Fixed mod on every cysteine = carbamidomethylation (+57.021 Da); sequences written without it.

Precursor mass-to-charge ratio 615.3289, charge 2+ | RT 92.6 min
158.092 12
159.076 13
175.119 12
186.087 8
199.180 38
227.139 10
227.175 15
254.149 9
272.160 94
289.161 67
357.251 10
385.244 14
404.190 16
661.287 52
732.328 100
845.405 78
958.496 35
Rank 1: SAIILAAADDNR
Confidence: 99%
Molecular formula: C51H88N16O19
Matched intensity: 97%
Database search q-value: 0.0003
Order taken from the database: S1-A2, A7-D9
Marked peaks:
- y1-NH3, 158.09
- b2, 159.08
- y1, 175.12
- int II-CO, 199.18
- int II, 227.18
- b3-H2O, 254.15
- b3, 272.16
- y2, 289.16
- a4, 357.25
- b4, 385.24
- y3, 404.19
- y6, 661.29
- y7, 732.33
- y8, 845.41
- y9, 958.50

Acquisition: Proteins were proteolysed with trypsin. The mass spectrometer used for acquisition was Q Exactive HF.